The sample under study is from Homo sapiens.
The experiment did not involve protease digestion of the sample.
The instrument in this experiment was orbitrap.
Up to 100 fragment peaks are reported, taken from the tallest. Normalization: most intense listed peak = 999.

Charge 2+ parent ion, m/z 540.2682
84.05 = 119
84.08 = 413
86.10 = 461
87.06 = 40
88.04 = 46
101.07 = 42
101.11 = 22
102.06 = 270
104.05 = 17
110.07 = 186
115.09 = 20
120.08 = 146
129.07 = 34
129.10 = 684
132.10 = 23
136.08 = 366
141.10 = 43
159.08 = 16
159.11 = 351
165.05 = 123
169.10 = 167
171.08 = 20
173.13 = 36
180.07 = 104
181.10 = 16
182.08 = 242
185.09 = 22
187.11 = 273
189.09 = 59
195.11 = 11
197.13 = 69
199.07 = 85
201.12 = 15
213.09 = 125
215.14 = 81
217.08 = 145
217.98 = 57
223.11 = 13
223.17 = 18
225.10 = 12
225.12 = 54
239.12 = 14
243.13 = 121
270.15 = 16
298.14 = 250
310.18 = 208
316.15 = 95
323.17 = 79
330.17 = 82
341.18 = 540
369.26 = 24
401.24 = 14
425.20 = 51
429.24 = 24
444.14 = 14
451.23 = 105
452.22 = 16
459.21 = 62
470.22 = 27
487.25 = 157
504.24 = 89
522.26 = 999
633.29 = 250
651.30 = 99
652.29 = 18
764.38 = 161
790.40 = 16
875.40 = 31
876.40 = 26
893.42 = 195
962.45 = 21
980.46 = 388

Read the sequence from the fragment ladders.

The 2+ precursor ion, m/z 540.2682, has neutral mass 1078.522 Da.

y-ion series, C-terminus onward, starting at 19.018 (water plus a proton):
y1 182.08: +163.06 = Y
y2 310.18: +128.10 = K
y3 425.20: +115.02 = D
y4 522.26: +97.06 = P
y5 651.30: +129.04 = E
y6 764.38: +113.08 = L/I
y7 893.42: +129.04 = E
y8 980.46: +87.04 = S
Beyond the last y ion, up to the whole peptide (MH+): 99.07 = V

b series from the N-terminal end, starting value H+ (1.007):
b2 187.11: +186.10 = a gap that may be S + V (this step gives no order)
b3 316.15: +129.04 = E
b4 429.24: +113.09 = L/I

With a calculated mass of 1078.518 Da, VSELEPDKY is the matched peptide. The steps do not tell L from I, so the letters chosen there are not shown by the ladders.

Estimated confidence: 99%
Peak annotations:
mz,ion
84.05,imm. E-H2O
84.08,imm. K-NH3
86.10,imm. L/I
88.04,imm. D
101.11,imm. K
102.06,imm. E
136.08,imm. Y
159.11,a2
169.10,b2-H2O
182.08,y1
185.09,internal PD-CO
187.11,b2
189.09,internal SE-CO
199.07,internal SE-H2O
213.09,internal PD
215.14,internal EL-CO
217.08,internal SE
225.12,internal EL-H2O
243.13,internal EL
298.14,b3-H2O
310.18,y2
316.15,b3
330.17,internal SEL
341.18,internal PDK
425.20,y3
429.24,b4
459.21,internal SELE
470.22,internal EPDK
504.24,y4-H2O
522.26,y4
633.29,y5-H2O
651.30,y5
764.38,y6
876.40,y7-NH3
893.42,y7
962.45,y8-H2O
980.46,y8